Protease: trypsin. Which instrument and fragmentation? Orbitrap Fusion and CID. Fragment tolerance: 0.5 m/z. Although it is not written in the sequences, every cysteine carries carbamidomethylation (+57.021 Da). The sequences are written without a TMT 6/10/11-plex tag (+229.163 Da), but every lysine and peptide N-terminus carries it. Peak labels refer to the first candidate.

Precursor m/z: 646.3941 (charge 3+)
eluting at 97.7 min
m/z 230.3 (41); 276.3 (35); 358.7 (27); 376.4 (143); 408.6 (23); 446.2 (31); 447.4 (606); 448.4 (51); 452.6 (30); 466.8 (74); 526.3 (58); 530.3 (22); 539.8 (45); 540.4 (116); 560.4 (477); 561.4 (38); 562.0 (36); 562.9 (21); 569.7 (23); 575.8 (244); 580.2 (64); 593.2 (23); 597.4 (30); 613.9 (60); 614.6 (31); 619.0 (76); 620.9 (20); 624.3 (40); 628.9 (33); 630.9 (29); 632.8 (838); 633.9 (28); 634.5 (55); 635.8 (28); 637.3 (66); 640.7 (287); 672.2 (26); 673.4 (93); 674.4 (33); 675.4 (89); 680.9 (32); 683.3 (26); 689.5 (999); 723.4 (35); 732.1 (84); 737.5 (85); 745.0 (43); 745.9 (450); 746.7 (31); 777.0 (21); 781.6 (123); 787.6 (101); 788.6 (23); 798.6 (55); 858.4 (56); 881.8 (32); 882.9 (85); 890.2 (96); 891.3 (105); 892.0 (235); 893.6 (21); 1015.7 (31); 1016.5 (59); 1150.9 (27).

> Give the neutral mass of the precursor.
The expression (m/z − 1.00728) × 3 evaluates to 1936.160 Da.

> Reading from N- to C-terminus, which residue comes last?
K, lysine.

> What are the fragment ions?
[(376.4, "y1"), (447.4, "y2"), (560.4, "y3"), (673.4, "y4"), (787.6, "y5"), (540.4, "b5^2+"), (1150.9, "b6"), (575.8, "b6^2+"), (632.8, "b7^2+"), (689.5, "b8^2+"), (745.9, "b9^2+"), (781.6, "b10^2+"), (640.7, "precursor-18^3+"), (448.4, "y2 M+1"), (561.4, "y3 M+1"), (674.4, "y4 M+1"), (788.6, "y5 M+1")]

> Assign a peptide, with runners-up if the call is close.
1) KESEFANLIAK, 99%

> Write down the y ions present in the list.
y1, y2, y3, y4 and y5.

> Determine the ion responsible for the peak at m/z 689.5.
The signal at m/z 689.5 is annotated b8^2+: the first 8 residues (KESEFANL), charge 2+.

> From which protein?
60S ribosomal protein L7a (PAPYR_7921, Q3SAE0), residues 24 to 34.

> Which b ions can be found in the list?
b5, b6, b7, b8, b9 and b10.